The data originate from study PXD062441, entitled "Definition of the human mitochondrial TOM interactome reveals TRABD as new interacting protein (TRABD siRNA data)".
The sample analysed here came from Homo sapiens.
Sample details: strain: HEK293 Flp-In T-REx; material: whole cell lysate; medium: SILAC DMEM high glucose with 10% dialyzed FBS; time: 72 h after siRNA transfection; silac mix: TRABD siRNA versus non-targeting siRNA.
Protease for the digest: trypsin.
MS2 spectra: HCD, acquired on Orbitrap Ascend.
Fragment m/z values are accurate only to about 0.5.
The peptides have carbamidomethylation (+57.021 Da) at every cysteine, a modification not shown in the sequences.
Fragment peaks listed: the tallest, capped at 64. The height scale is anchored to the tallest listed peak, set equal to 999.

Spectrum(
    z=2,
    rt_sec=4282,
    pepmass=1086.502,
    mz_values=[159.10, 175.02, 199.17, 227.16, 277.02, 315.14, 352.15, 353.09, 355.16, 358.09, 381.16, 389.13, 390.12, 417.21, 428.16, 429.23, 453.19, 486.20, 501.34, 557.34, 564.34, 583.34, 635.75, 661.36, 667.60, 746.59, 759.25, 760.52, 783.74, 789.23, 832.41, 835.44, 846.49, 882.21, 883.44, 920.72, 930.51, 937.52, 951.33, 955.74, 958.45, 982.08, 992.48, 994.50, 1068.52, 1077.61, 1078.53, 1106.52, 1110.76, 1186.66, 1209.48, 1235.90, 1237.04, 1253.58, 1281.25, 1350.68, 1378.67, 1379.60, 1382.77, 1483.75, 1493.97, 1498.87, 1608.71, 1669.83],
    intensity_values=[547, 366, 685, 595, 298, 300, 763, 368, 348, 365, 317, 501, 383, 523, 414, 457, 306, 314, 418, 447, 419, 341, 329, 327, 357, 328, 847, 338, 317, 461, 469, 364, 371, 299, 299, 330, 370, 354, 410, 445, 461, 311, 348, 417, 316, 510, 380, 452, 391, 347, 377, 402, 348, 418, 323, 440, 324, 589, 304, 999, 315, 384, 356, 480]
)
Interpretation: ILEFWTEFNCFQECLK(+8)
Estimated confidence: almost certain
Species: Homo sapiens
Residues the ladder does not order: E3-F4, F11-Q12, C14-K16
Fragment assignments: immonium W at 159.10; a2 at 199.17; b2 at 227.16; y3 at 428.16; y4 at 557.34; y6 at 832.41; y12²⁺ at 835.44; y7 at 992.48; precursor-H2O²⁺ at 1077.61; y8 at 1106.52; y9 at 1253.58; y10 at 1382.77; y11 at 1483.75; y12 at 1669.83